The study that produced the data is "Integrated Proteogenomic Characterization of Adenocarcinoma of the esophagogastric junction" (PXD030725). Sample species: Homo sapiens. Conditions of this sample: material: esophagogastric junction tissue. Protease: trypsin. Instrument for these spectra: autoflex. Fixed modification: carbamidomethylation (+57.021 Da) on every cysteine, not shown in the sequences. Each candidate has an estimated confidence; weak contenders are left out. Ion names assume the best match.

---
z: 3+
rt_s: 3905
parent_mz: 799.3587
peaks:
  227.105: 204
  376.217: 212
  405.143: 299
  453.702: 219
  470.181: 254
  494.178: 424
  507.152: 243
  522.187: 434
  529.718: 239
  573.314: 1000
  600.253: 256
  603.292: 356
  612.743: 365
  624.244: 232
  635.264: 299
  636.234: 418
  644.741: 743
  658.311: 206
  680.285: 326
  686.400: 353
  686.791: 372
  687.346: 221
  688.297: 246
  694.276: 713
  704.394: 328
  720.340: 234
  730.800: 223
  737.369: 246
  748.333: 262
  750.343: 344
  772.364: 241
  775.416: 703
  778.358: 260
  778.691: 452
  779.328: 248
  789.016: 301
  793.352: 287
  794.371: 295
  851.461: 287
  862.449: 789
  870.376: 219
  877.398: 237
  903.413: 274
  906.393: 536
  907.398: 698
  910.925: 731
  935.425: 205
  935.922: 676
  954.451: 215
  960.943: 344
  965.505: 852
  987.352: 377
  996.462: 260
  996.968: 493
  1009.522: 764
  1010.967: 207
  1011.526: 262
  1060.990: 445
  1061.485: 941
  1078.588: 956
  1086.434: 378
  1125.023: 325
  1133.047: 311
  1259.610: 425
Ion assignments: 775.42 (y7) | 862.45 (y8 +S) | 1009.52 (y9 +F) | 960.94 (y17^2) | 996.46 (y18^2 +A) | 1060.99 (y19^2 +E) | 1125.02 (y20^2 +Q) | 750.34 (y20^3) | 405.14 (b3 +M(ox)QE) | 987.35 (b8) | 1086.43 (b9 +V) | 772.36 (y14-NH3^2) | 793.35 (p-H2O^3) | 996.97 (y18^2 M+1) | 1061.49 (y19^2 M+1)
Potential peptides: {"M(ox)QEAMTQEVSDVFSDTTTPIK plus a sodium ion in place of a proton (+21.982 Da), site not determined": "40%"}
Neutral mass: 2395.054 Da